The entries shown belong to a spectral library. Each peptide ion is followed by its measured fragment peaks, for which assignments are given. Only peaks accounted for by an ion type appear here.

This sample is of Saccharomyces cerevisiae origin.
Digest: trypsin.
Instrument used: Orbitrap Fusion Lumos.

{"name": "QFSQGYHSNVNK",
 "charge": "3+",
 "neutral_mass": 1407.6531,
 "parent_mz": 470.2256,
 "productMz": [110.071, 120.081, 129.102, 130.086, 136.075, 147.113, 216.098, 244.128, 248.139, 258.123, 259.108, 261.155, 301.129, 345.155, 346.138, 349.682, 459.199, 459.725, 464.221, 474.267, 514.750, 515.242, 516.216, 530.236, 561.299, 565.754, 567.271, 623.271, 693.298, 698.359, 918.444],
 "RelativeIntensity": [67, 42, 97, 26, 37, 48, 23, 20, 18, 12, 24, 33, 13, 14, 12, 39, 15, 64, 100, 12, 11, 46, 36, 20, 55, 25, 49, 17, 23, 44, 40],
 "assignment": ["Imm-H", "Imm-F", "y1-H2O", "y1-NH3", "Imm-Y", "y1", "internal-SQ", "y2-NH3", "a2", "b2-H2O", "b2-NH3", "y2", "internal-YH", "b3-H2O", "b3-NH3", "y6²⁺", "b8-H2O²⁺", "y8²⁺", "p-H2O³⁺", "y4", "y9-H2O²⁺", "y9-NH3²⁺", "b9-H2O²⁺", "b5-H2O", "y5", "b10-H2O²⁺", "y10²⁺", "b11-NH3²⁺", "b6-H2O", "y6", "y8"]}
How sure: 0.99